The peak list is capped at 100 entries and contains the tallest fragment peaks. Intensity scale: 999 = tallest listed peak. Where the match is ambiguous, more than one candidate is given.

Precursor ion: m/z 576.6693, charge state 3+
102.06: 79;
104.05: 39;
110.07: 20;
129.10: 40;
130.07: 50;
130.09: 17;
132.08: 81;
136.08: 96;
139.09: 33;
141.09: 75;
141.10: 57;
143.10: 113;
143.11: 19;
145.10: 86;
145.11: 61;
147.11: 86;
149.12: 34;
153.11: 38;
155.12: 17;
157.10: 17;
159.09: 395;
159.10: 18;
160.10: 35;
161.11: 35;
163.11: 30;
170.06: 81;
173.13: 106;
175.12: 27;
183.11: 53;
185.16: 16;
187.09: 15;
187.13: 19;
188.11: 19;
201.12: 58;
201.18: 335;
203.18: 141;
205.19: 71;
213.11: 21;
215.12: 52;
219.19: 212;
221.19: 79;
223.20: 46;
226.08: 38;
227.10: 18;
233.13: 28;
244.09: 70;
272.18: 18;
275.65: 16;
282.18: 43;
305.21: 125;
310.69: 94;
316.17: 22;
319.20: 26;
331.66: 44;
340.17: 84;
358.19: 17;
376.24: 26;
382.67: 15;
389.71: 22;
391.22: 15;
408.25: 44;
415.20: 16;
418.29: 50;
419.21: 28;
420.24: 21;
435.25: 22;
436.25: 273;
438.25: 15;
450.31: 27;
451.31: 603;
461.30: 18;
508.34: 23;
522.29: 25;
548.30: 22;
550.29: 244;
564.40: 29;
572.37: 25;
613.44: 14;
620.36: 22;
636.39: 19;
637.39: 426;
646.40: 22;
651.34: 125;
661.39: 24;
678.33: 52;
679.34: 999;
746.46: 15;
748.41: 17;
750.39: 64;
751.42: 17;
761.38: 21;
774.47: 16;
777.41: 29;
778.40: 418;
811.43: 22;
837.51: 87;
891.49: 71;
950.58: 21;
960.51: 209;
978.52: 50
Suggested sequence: [+304.2054]-MNEVISLWK[+304.2054] (99%)
Formula: C65[13C]14H130N18[15N]2O20S
Explained intensity: 59%
Source protein: Spectrin alpha chain, non-erythrocytic 1 (SPTAN1, Q13813)
Organism: Homo sapiens
Measured neutral mass: 1726.986 Da
Assignments: 102.06 imm(E), 104.05 imm(M), 159.09 imm(W), 160.10 imm(W) M+1, 173.13 int(IS-28), 183.11 int(IS-18), 201.12 int(IS), 226.08 int(NE-18), 244.09 int(NE), 305.21 intact tag, 310.69 y2-17^2, 319.20 y2^2, 408.25 a1, 436.25 b1, 451.31 y1, 550.29 b2, 637.39 y2, 651.34 a3, 679.34 b3, 761.38 b4-17, 778.40 b4, 837.51 y4, 891.49 b5, 960.51 b6-18, 978.52 b6

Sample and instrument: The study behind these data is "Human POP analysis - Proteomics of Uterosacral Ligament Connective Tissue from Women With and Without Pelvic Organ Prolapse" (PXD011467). The sample was sourced from Homo sapiens. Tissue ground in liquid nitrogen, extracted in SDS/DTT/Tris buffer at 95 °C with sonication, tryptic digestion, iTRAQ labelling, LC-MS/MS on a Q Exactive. Sample details: material: uterosacral ligament connective tissue. Protein cleavage by trypsin. Acquisition instrument: Q Exactive.